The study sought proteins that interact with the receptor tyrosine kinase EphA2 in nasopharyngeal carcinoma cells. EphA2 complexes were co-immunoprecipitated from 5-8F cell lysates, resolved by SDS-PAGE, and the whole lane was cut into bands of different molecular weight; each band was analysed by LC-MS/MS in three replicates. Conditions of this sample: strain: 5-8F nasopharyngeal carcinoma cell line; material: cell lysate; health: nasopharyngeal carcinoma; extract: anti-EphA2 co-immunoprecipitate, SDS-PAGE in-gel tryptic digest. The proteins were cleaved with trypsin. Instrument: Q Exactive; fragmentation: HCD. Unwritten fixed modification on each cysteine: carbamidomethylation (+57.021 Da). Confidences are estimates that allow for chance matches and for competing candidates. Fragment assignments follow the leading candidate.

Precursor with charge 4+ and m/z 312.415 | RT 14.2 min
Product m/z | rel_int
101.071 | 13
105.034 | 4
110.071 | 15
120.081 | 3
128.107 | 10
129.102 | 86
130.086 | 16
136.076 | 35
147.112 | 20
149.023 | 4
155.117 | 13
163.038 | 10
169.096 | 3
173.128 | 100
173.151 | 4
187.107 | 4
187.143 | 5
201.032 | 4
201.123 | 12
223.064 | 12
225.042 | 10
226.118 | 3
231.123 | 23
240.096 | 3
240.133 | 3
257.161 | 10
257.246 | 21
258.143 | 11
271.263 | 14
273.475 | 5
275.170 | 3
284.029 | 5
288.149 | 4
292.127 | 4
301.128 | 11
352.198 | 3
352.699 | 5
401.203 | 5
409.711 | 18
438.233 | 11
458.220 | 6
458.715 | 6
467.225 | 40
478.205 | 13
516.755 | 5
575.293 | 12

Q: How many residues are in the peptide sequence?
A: Number of residues: 10.

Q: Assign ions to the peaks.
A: imm Q (101.071), imm H (110.071), y1-H2O (129.102), y1-NH3 (130.086), imm Y (136.076), y1 (147.112), a2 (187.143), y2-H2O (257.161), y2-NH3 (258.143), y6(3+) (273.475), y2 (275.170), y4(2+) (288.149), y5(2+) (352.198), y6-NH3(2+) (401.203), y6(2+) (409.711), y3 (438.233), y7-H2O(2+) (458.220), y7-NH3(2+) (458.715), y7(2+) (467.225), y8(2+) (516.755), y4 (575.293)

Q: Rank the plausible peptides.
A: ITVDDKHYQK (prob. 99%)

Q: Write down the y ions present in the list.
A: y1, y2, y3, y4, y5, y6, y7 and y8.

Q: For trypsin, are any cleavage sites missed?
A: 1, located after K6.